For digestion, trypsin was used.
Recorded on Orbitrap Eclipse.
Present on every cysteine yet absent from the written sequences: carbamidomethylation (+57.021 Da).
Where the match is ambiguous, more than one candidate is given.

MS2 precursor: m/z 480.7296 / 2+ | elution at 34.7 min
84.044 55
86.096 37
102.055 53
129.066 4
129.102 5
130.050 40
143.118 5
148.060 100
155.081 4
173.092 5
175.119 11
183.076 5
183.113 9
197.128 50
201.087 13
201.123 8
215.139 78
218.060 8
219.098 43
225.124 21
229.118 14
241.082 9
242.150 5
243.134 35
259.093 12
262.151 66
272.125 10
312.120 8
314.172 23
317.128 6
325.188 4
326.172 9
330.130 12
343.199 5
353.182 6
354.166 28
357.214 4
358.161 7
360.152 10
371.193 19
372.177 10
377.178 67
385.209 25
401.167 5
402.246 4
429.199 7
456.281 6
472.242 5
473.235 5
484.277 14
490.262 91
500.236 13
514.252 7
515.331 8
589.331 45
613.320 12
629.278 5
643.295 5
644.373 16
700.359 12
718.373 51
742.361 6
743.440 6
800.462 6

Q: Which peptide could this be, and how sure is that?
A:
* IEAAVEEAE	near certain

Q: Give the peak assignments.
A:
m/z 148.060: y1
m/z 219.098: y2
m/z 243.134: b2
m/z 314.172: b3
m/z 385.209: b4
m/z 484.277: b5
m/z 613.320: b6
m/z 742.361: b7
m/z 130.050: y1-H2O
m/z 201.087: y2-H2O
m/z 330.130: y3-H2O
m/z 629.278: y6-H2O
m/z 225.124: b2-H2O
m/z 215.139: a2
m/z 357.214: a4
m/z 456.281: a5
m/z 242.150: int(AAV)
m/z 272.125: int(EAA)
m/z 358.161: int(VEE)
m/z 371.193: int(EAAV)
m/z 429.199: int(AVEE)
m/z 84.044: E-H2O immonium
m/z 86.096: L/I immonium
m/z 102.055: E immonium

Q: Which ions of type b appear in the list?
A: b2, b3, b4, b5, b6 and b7.

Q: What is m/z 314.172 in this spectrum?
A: Peak at m/z 314.172, assigned b3: the first 3 residues (IEA), charge 1+.